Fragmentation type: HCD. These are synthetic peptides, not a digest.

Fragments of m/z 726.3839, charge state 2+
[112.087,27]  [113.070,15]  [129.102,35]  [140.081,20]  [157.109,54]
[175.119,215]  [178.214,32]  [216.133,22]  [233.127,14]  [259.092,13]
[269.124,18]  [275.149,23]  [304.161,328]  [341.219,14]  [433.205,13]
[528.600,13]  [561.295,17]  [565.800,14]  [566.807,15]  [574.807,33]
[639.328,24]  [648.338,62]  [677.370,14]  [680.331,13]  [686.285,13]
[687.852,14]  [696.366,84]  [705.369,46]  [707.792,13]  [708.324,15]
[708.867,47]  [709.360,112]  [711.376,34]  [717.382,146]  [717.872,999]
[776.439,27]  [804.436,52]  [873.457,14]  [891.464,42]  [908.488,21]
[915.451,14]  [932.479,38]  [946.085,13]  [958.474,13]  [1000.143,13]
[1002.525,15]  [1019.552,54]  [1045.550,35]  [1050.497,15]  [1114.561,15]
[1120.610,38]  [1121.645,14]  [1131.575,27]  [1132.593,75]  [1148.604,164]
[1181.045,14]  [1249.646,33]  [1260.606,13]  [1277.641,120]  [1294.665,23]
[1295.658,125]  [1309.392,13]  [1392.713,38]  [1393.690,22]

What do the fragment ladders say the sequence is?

The uncharged mass of the precursor at m/z 726.3839 (2+) is 1450.753 Da.

y-ion series, C-terminus onward, starting at 19.018 (water plus a proton):
y1 175.119: +156.101 = R
y2 304.161: +129.042 = E
y3 433.205: +129.044 = E
y4 561.295: +128.090 = K
y5 648.338: +87.043 = S
y? 932.479: +284.141 = a gap consistent with F + H, or Q + R
y? 1045.550: +113.071 = L/I
y? 1132.593: +87.043 = S
y? 1295.658: +163.065 = Y
From the last y ion to the whole peptide (MH+): 156.10 = R

b ladder (N-terminus first), start = proton (1.007):
b? 705.369: +704.362 = a stretch that the mass alone does not identify
b? 804.436: +99.067 = V
b? 891.464: +87.028 = S
b? 1019.552: +128.088 = K
b? 1148.604: +129.052 = E
b? 1277.641: +129.037 = E
Subtracting water and the last b ion from MH+: 156.11 = R

The complement of y 932.479 lies 185.08 from b 705.369: a gap consistent with A + N, or G + Q

Combined: RYSL(185.08 Da)VSKEER. These steps give only the mass of each gap. Mass does not tell L from I, so L stands for either.

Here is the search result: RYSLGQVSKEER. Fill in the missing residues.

185.08: GQ, 185.080 by calculation
Its calculated mass is 1450.753 Da, and the precursor gives 1450.753.

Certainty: 0.99
Annotation: 112.09 = imm(R-NH3); 157.11 = y1-H2O; 175.12 = y1; 216.13 = int(SK); 259.09 = int(EE); 304.16 = y2; 433.21 = y3; 561.30 = y4; 565.80 = b10-H2O 2+; 566.81 = y10 2+; 574.81 = b10 2+; 639.33 = b11 2+; 648.34 = y5; 677.37 = a6; 705.37 = b6; 717.38 = parent-H2O 2+; 717.87 = parent-NH3 2+; 776.44 = a7; 804.44 = b7; 873.46 = b8-H2O; 891.46 = b8; 915.45 = y8-NH3; 932.48 = y8; 1002.53 = b9-NH3; 1019.55 = b9; 1045.55 = y9; 1120.61 = a10; 1131.58 = b10-NH3; 1132.59 = y10; 1148.60 = b10; 1249.65 = a11; 1260.61 = b11-NH3; 1277.64 = b11; 1295.66 = y11